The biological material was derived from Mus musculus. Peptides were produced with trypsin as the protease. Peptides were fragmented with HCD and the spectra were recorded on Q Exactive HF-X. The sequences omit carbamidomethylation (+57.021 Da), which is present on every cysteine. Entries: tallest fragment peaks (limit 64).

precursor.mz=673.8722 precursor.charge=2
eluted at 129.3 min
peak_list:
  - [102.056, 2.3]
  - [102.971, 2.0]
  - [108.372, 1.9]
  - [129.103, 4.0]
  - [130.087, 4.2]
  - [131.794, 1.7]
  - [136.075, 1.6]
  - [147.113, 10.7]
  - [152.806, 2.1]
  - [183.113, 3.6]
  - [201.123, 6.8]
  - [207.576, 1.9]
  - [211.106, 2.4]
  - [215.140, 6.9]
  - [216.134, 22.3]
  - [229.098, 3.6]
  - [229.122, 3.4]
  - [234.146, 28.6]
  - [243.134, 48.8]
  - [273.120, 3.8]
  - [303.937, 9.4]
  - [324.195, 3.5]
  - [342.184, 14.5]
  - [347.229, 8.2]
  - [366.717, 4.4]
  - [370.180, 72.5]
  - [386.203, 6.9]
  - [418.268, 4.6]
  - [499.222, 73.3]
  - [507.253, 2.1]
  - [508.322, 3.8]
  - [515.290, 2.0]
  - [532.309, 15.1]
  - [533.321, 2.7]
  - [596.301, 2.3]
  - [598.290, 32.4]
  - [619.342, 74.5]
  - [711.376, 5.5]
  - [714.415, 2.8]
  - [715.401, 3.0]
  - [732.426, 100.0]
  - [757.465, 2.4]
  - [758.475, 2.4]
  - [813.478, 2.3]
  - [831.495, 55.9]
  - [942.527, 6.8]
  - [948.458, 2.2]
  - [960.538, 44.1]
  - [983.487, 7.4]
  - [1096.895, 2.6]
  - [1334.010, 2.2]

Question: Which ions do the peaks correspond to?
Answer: 147.113: y(1) +K, 234.146: y(2) +S, 347.229: y(3) +L, 418.268: y(4) +A, 532.309: y(5) +N, 619.342: y(6) +S, 732.426: y(7) +L, 366.717: y(7)(2+), 831.495: y(8) +V, 960.538: y(9) +E, 129.103: y(1)-H2O, 130.087: y(1)-NH3, 216.134: y(2)-H2O, 714.415: y(7)-H2O, 715.401: y(7)-NH3, 813.478: y(8)-H2O, 942.527: y(9)-H2O, 983.487: b(9)-NH3, 183.113: internal LS-H2O, 201.123: internal LS, 215.140: internal IE-CO, 243.134: internal IE, 273.120: internal SNA, 386.203: internal LSNA, 102.056: imm E

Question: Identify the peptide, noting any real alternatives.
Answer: CIIEVLSNALSK, 99%

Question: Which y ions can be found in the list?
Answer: y1, y2, y3, y4, y5, y6, y7, y8 and y9.

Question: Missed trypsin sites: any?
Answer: The peptide contains none.